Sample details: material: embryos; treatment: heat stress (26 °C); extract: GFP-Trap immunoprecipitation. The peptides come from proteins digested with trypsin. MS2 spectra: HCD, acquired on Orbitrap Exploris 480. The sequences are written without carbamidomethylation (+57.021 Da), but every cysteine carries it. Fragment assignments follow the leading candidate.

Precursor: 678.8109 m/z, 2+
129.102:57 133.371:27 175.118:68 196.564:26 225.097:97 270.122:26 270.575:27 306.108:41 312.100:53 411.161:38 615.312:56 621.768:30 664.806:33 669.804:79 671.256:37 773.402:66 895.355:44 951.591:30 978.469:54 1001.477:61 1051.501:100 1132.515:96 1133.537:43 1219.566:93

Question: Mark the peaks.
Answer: y1 = 175.12; y8 = 1001.48; y9 = 1132.52; b2 = 225.10; p-H2O++ = 669.80

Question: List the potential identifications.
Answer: HSMNNPEMLQR
Match probability: 0.99

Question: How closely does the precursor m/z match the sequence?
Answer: Calc. m/z 678.8110, error -0.1 ppm.

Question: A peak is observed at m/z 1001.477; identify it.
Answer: The ion y8 accounts for m/z 1001.477: the last 8 residues (NNPEMLQR), charge 1+.

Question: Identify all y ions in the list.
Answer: y1, y8 and y9.